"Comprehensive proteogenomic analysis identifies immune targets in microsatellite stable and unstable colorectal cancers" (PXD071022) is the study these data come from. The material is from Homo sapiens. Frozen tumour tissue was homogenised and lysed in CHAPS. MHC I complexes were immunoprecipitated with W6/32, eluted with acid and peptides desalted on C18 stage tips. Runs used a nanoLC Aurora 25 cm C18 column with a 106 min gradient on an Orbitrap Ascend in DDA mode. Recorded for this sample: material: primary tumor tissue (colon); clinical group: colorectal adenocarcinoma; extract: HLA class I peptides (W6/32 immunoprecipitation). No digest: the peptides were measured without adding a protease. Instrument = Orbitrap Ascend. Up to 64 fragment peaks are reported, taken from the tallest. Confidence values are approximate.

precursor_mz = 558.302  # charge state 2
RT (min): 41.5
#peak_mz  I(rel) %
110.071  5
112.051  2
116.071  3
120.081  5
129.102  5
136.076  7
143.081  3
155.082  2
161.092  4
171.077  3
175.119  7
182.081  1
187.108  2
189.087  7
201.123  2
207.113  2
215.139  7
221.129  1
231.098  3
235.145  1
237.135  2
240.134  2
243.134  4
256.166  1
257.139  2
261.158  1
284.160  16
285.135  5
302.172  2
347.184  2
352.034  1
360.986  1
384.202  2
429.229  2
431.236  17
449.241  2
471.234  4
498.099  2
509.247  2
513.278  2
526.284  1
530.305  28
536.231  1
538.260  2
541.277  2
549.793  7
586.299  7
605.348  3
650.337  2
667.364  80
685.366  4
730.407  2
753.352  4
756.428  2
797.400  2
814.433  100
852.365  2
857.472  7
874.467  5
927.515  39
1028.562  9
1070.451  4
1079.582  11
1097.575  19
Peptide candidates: {"STIFHVQQR": "confident, 99%"}
Calculated monoisotopic mass: 1114.5883 Da
Bond coverage: 7 of 8
Protein match: Galactoside alpha-(1,2)-fucosyltransferase 2 (FUT2, Q10981)
Location: 23-31
Protein's organism: Homo sapiens
Precursor neutral mass: 1114.589 Da
Order taken from the database: none
Assignments: 814.433 = y6, 667.364 = y5, 927.515 = y7, 530.305 = y4, 431.236 = y3, 284.160 = b3-H2O, 1028.562 = y8, 586.299 = b5, 549.793 = parent-NH3^2, 189.087 = b2, 215.139 = TI internal, 175.119 = y1, 110.071 = imm H, 285.135 = FH internal, 120.081 = imm F, 161.092 = a2, 685.366 = b6, 171.077 = b2-H2O, 449.241 = b4, 302.172 = b3, 384.202 = FHV internal, 257.139 = FH-CO internal, 513.278 = y4-NH3, 797.400 = y6-NH3, 650.337 = y5-NH3, 237.135 = HV internal, 261.158 = IF internal